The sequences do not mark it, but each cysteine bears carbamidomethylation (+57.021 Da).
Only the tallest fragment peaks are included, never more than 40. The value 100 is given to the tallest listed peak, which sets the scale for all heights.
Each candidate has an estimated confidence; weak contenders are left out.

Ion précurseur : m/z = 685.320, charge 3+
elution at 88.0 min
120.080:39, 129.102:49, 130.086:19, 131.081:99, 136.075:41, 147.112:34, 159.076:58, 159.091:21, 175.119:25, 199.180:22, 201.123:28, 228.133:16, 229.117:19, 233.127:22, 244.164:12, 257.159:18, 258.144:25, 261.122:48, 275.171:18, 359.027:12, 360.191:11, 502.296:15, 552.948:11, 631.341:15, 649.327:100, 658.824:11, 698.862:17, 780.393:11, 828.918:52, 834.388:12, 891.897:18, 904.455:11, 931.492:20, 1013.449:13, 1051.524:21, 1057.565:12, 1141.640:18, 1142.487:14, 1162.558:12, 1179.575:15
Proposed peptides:
- SAIDMYGHQFCIENLQK | near certain
Molecular formula: C89H136N24O28S2
Calculated mass: 2052.9397 Da
Neutral mass: 2052.938 Da
Peak annotations:
F immonium	120.080
y1-H2O	129.102
y1-NH3	130.086
a2	131.081
Y immonium	136.075
y1	147.112
b2	159.076
int(ID-CO)	201.123
int(NL)	228.133
int(ID)	229.117
a3	244.164
y2-H2O	257.159
y2-NH3	258.144
y2	275.171
y4	502.296
y5	631.341
y10(2+)	658.824
y13(2+)	834.388
y14(2+)	891.897
y7	904.455
y8	1051.524
y9-NH3	1162.558
y9	1179.575

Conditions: Species listed for the study: Homo sapiens and Mus musculus. Digest: trypsin. Acquisition instrument: Orbitrap Exploris 480.